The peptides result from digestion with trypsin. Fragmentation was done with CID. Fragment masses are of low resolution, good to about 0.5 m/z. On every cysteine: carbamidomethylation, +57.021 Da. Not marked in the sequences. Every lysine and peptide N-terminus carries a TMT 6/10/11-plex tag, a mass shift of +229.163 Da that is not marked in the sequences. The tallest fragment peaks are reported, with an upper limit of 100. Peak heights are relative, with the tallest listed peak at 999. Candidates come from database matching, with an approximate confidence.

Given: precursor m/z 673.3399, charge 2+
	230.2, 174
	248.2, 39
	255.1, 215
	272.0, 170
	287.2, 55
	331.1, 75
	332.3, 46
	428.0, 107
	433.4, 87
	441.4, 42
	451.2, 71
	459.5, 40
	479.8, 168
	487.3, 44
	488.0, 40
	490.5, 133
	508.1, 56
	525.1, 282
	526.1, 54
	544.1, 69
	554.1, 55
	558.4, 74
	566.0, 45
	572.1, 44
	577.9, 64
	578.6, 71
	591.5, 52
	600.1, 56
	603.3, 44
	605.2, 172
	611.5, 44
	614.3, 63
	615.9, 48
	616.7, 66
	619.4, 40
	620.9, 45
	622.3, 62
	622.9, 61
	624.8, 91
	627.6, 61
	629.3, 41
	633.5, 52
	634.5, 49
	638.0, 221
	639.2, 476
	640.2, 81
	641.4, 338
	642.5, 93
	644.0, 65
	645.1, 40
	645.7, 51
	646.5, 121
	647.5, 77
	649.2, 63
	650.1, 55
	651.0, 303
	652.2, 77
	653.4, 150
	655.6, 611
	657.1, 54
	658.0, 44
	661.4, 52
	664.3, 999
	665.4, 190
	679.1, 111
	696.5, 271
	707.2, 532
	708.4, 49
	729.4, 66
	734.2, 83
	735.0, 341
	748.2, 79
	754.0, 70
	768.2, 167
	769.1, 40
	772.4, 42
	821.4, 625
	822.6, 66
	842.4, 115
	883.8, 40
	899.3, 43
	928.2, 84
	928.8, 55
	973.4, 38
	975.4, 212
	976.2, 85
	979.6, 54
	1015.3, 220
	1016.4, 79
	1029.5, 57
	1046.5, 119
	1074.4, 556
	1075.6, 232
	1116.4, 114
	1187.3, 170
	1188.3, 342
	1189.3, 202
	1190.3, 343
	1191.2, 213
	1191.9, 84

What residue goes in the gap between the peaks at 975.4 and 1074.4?
The difference is 99.0, which corresponds to valine (V), residue mass 99.1.

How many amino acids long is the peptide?
Number of residues: 10.

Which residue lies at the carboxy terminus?
That is arginine (R).

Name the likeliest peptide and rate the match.
  TSCENPGVPR | confident, 99%

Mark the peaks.
y2 (272.0), y5 (525.1), y6 (639.2), y7 (768.2), y9 (1015.3), b1 (331.1), b4 (707.2), b5 (821.4), b7 (975.4), b8 (1074.4), y2-NH3 (255.1), y6-NH3 (622.3), precursor-H2O^2 (664.3), y5 iso1 (526.1), y6 iso1 (640.2), b4 iso1 (708.4), y7 iso1 (769.1), b7 iso1 (976.2), y9 iso1 (1016.4)

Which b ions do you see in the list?
b1, b4, b5, b7 and b8.

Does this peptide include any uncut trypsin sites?
There are none.

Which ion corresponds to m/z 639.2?
m/z 639.2 is identified as y6, representing the last 6 residues (NPGVPR), charge 1+.